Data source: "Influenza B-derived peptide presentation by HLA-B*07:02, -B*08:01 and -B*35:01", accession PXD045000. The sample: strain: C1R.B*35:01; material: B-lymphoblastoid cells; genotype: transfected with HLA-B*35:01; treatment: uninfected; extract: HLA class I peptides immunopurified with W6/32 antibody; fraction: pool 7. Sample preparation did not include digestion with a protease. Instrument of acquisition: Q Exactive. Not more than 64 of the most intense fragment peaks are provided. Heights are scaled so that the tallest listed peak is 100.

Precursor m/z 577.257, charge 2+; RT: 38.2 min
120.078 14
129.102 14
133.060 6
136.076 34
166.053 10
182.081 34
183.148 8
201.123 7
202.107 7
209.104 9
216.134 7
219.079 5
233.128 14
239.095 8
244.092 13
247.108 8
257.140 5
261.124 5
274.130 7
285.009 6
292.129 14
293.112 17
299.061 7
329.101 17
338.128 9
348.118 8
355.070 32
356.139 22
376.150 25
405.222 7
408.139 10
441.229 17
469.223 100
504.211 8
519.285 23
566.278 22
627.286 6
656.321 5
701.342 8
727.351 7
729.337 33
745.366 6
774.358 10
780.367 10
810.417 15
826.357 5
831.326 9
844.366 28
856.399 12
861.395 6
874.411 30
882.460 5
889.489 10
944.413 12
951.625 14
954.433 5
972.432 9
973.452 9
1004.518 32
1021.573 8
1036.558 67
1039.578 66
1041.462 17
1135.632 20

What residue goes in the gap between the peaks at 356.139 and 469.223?
A gap of 113.084 fits leucine or isoleucine (L/I), residue mass 113.084.

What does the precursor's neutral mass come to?
1152.499 Da. Working: subtract the proton mass 1.00728 from the m/z, then multiply by 2.

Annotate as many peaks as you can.
182.081 y(1) +Y; 209.104 b(2) +HA; 356.139 b(3) +M(ox); 469.223 b(4) +L; 566.278 b(5) +P; 729.337 b(6) +Y; 844.366 b(7) +D; 972.432 b(8) +Q; 292.129 y(2)-H2O; 293.112 y(2)-NH3; 408.139 y(3)-NH3; 338.128 b(3)-H2O; 405.222 b(4)-CH4SO; 780.367 b(7)-CH4SO; 826.357 b(7)-H2O; 441.229 a(4); 701.342 a(6); 376.150 int. PYD; 504.211 int. PYDQ; 136.076 imm Y

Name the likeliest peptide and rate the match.
HAM(ox)LPYDQY (99%)